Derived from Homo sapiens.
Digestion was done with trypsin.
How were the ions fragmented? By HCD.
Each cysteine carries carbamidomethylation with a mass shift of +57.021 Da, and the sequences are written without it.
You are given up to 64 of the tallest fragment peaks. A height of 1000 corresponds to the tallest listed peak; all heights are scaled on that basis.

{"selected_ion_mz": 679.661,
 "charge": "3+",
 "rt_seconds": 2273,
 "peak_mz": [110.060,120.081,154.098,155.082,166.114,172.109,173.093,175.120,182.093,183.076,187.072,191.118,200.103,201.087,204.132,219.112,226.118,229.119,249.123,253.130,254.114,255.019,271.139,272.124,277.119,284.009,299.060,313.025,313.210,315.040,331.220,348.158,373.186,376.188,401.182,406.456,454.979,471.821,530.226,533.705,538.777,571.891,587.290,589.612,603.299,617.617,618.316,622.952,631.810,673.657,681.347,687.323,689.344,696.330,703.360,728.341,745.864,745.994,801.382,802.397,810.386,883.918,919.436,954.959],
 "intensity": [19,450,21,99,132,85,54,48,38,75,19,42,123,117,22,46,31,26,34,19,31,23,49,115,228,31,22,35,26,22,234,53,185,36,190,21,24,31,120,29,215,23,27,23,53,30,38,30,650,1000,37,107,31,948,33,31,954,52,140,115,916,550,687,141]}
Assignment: QAAFEVEGESSGAGLSADRR 0.99
Mods: none | Formula: C83H133N27O33 | Calculated mass: 2035.9559 Da | Explained intensity: 87% | Backbone bonds with an ion: 11 of 19 | Organism: Homo sapiens | Neutral mass: 2035.961 Da
Peak assignments: 175.120 y1; 331.220 y2; 166.114 y2²⁺; 538.777 y11²⁺; 603.299 y12²⁺; 631.810 y13²⁺; 696.330 y14²⁺; 745.864 y15²⁺; 810.386 y16²⁺; 883.918 y17²⁺; 589.612 y17³⁺; 919.436 y18²⁺; 954.959 y19²⁺; 200.103 b2; 271.139 b3; 313.210 y2-H2O; 587.290 y5-NH3; 687.323 y14-H2O²⁺; 801.382 y16-H2O²⁺; 182.093 b2-H2O; 183.076 b2-NH3; 253.130 b3-H2O; 254.114 b3-NH3; 401.182 b4-NH3; 530.226 b5-NH3; 172.109 a2; 673.657 precursor-H2O³⁺; 187.072 internal EG; 191.118 internal AF-CO; 219.112 internal AF; 229.119 internal EV; 249.123 internal FE-CO; 277.119 internal FE; 348.158 internal AFE; 376.188 internal FEV; 120.081 imm. F